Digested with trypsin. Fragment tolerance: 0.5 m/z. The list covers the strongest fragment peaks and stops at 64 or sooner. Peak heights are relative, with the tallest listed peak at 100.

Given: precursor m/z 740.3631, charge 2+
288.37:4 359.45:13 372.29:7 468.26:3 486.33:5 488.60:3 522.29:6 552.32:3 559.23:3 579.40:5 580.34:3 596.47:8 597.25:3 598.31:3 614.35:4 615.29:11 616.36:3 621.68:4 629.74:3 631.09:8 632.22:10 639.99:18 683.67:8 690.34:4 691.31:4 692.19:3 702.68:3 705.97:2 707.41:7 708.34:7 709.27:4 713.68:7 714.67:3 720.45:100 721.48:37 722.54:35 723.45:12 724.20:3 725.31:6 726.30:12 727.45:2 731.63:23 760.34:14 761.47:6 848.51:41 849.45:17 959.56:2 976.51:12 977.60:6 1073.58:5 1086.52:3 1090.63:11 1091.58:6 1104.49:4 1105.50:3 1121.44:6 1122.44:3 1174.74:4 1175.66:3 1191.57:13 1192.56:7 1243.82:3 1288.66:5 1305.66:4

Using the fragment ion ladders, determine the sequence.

The precursor at m/z 740.3631, charge 2+, has a neutral mass of 1478.712 Da.

From the C-terminus, the y series, with water plus one proton (19.018) as its origin:
y2 288.37: +269.35 = maybe L/I + R; order not shown
y3 359.45: +71.08 = A
y4 522.29: +162.84 = Y
y6 720.45: +198.16 = maybe P + T, or V + V; order not shown
y7 848.51: +128.06 = K/Q
y8 976.51: +128.00 = K/Q
y9 1090.63: +114.12 = N
y10 1191.57: +100.94 = T
From the last y ion up to MH+: 288.15 = an unassigned stretch

From the N-terminus, the b series, with one proton (1.007) as its origin:
b(n) 632.22: +631.21 = an unassigned stretch
b(n) 760.34: +128.12 = K/Q
b(n) 1121.44: +361.10 = an unassigned stretch
b(n) 1192.56: +71.12 = A
b(n) 1305.66: +113.10 = L/I
Step from the final b ion to the whole peptide (MH+ - H2O): 156.05 = R

These steps get as far as <288.15>TN(K/Q)(K/Q)<198.16>YALR, leaving the gaps open. Leu and Ile weigh the same, so both are written L.

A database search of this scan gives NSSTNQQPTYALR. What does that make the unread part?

- NSS: calculated 288.107, observed 288.15
- PT: calculated 198.100, observed 198.16
The peptide's calculated mass is 1478.711 Da.

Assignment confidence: confident, 99%
Annotation: 288.37 is y2 | 359.45 is y3 | 372.29 is b4-H2O | 486.33 is b5-H2O | 522.29 is y4 | 596.47 is y10 2+ | 614.35 is b6-H2O | 615.29 is b6-NH3 | 616.36 is b6-NH3 isotope | 632.22 is b6 | 639.99 is y11 2+ | 683.67 is y12 2+ | 720.45 is y6 | 721.48 is y6 isotope | 731.63 is prec-H2O 2+ | 760.34 is b7 | 761.47 is b7 isotope | 848.51 is y7 | 849.45 is y7 isotope | 959.56 is y8-NH3 | 976.51 is y8 | 977.60 is y8 isotope | 1073.58 is y9-NH3 | 1090.63 is y9 | 1091.58 is y9 isotope | 1104.49 is b10-NH3 | 1121.44 is b10 | 1122.44 is b10 isotope | 1191.57 is y10 | 1192.56 is b11 | 1288.66 is b12-NH3 | 1305.66 is b12